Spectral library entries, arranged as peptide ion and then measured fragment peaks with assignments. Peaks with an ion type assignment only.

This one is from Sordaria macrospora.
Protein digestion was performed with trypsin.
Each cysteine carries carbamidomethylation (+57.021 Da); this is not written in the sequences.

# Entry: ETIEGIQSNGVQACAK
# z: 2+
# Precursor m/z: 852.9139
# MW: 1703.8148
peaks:
129.102 , 143 <y1-H2O>; 147.113 , 101 <y1>; 187.072 , 45 <int. EG>; 203.103 , 65 <a2>; 213.087 , 323 <b2-H2O>; 215.138 , 37 <int. TI>; 218.149 , 127 <y2>; 231.097 , 164 <b2>; 243.135 , 106 <int. IE>; 282.144 , 32 <int. IEG-H2O>
300.154 , 215 <int. IEG>; 326.170 , 351 <b3-H2O>; 344.181 , 53 <b3>; 378.181 , 257 <y3>; 449.216 , 299 <y4>; 455.212 , 92 <b4-H2O>; 512.232 , 333 <b5-H2O>; 530.244 , 107 <b5>; 560.249 , 95 <y5-NH3>; 577.274 , 331 <y5>
625.317 , 138 <b6-H2O>; 643.323 , 39 <b6>; 676.337 , 53 <y6>; 733.365 , 358 <y7>; 847.404 , 331 <y8>; 917.422 , 54 <y9-NH3>; 934.443 , 999 <y9>; 1044.480 , 176 <y10-H2O>; 1045.473 , 668 <y10-NH3>; 1062.498 , 743 <y10>
1175.573 , 149 <y11>; 1215.561 , 52 <y12-NH3>; 1232.597 , 903 <y12>; 1343.616 , 60 <y13-H2O>; 1361.645 , 415 <y13>
Confidence: high, 99%

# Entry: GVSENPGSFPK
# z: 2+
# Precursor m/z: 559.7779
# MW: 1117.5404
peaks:
84.082 , 18 <imm(K-NH3)>; 87.056 , 53 <imm(N)>; 129.102 , 999 <a2>; 147.113 , 49 <y1>; 157.097 , 365 <b2>; 189.087 , 136 <int. SE-CO>; 199.071 , 58 <int. SE-H2O>; 217.082 , 199 <int. SE>; 224.103 , 13 <int. PGS-H2O>; 226.082 , 11 <int. EN-H2O>
226.118 , 72 <b3-H2O>; 226.154 , 56 <y2-H2O>; 242.113 , 34 <int. PGS>; 244.093 , 14 <int. EN>; 244.129 , 73 <b3>; 244.165 , 288 <y2>; 313.113 , 15 <int. SEN-H2O>; 316.673 , 35 <y6^2+>; 331.124 , 92 <int. SEN>; 355.161 , 47 <b4-H2O>
373.173 , 14 <b4>; 373.693 , 14 <y7^2+>; 389.182 , 49 <int. PGSF>; 391.234 , 100 <y3>; 469.201 , 12 <b5-H2O>; 478.266 , 39 <y4>; 535.288 , 70 <y5>; 614.324 , 34 <y6-H2O>; 632.343 , 816 <y6>; 728.367 , 14 <y7-H2O>
729.354 , 16 <y7-NH3>; 746.383 , 286 <y7>; 875.425 , 74 <y8>; 944.449 , 17 <y9-H2O>; 962.458 , 296 <y9>
Confidence: high, 99%

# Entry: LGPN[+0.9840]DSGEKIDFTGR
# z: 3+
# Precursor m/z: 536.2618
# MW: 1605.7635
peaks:
120.080 , 180 <imm(F)>; 127.087 , 221 <int. GP-CO>; 143.117 , 145 <a2>; 155.081 , 94 <int. GP>; 171.112 , 225 <b2>; 175.119 , 187 <y1>; 203.065 , 52 <int. DS>; 213.088 , 97 <int. PN[+0.9840]>; 232.140 , 57 <y2>; 328.113 , 180 <int. PN[+0.9840]D>
333.187 , 122 <y3>; 385.134 , 44 <int. GPN[+0.9840]D>; 418.735 , 46 <y7^2+>; 479.559 , 119 <y13^3+>; 480.256 , 557 <y4>; 506.746 , 116 <b10^2+>; 546.270 , 36 <y10-H2O^2+>; 555.275 , 568 <y10^2+>; 595.283 , 861 <y5>; 601.212 , 157 <int. PN[+0.9840]DSGE>
612.799 , 194 <y11^2+>; 661.796 , 54 <y12-NH3^2+>; 708.366 , 515 <y6>; 836.461 , 250 <y7>; 965.493 , 38 <y8>; 1022.520 , 111 <y9>; 1109.557 , 255 <y10>; 1339.608 , 999 <y12>; 1436.659 , 365 <y13>; 1493.675 , 413 <y14>
Confidence: high, 98%

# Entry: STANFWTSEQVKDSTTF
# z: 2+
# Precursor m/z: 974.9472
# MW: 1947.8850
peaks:
159.091 , 260 <imm(W)>; 161.092 , 145 <a2>; 166.086 , 212 <y1>; 171.076 , 241 <b2-H2O>; 186.087 , 236 <int. AN>; 189.087 , 355 <b2>; 228.135 , 119 <int. QV>; 234.123 , 91 <int. NF-CO>; 242.113 , 317 <b3-H2O>; 249.124 , 69 <y2-H2O>
262.119 , 153 <int. NF>; 267.134 , 506 <y2>; 287.136 , 73 <int. TAN>; 334.157 , 107 <int. FW>; 356.154 , 79 <b4-H2O>; 374.166 , 362 <b4>; 444.206 , 90 <int. SEQV>; 446.189 , 106 <int. TSEQ>; 493.240 , 142 <a5>; 503.221 , 102 <b5-H2O>
504.211 , 382 <b5-NH3>; 521.235 , 675 <b5>; 680.330 , 88 <y6-H2O>; 690.291 , 82 <b6-NH3>; 698.332 , 999 <y6>; 707.312 , 118 <b6>; 788.376 , 81 <y13^2+>; 797.395 , 427 <y7>; 908.438 , 161 <y8-NH3>; 1054.501 , 106 <y9>
1141.536 , 533 <y10>; 1242.571 , 561 <y11>; 1243.584 , 848 <y11 M+1>; 1411.647 , 167 <y12-NH3>; 1428.647 , 201 <y12>
Confidence: high, 99%